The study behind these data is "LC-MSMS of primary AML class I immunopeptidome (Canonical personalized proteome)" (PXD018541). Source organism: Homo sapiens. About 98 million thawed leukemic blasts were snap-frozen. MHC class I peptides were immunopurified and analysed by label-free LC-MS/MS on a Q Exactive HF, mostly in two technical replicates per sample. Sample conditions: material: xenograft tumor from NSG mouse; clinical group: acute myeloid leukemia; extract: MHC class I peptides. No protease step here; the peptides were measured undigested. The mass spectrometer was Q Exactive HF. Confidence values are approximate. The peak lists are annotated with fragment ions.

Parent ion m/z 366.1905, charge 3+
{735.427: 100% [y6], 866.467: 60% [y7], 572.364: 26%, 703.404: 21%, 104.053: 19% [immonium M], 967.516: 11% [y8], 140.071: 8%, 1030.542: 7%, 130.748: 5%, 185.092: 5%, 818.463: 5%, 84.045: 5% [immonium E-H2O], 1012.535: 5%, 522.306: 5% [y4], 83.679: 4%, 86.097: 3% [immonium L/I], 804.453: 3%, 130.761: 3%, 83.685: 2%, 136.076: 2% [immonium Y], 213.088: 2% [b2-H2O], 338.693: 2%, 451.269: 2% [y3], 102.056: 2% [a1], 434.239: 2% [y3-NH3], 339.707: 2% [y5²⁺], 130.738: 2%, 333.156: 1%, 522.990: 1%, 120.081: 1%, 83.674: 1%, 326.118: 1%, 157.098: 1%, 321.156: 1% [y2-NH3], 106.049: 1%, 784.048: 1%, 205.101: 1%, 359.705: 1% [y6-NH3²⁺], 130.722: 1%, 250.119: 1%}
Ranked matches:
* ETMGRALRY	99%
Modifications: none | Formula: C46H77N15O14S | Theoretical neutral mass: 1095.5495 Da | Bond coverage: 6 of 8 | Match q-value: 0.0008 | Observed mass: 1095.550 Da | Order not fixed by the main ion series: L7-Y9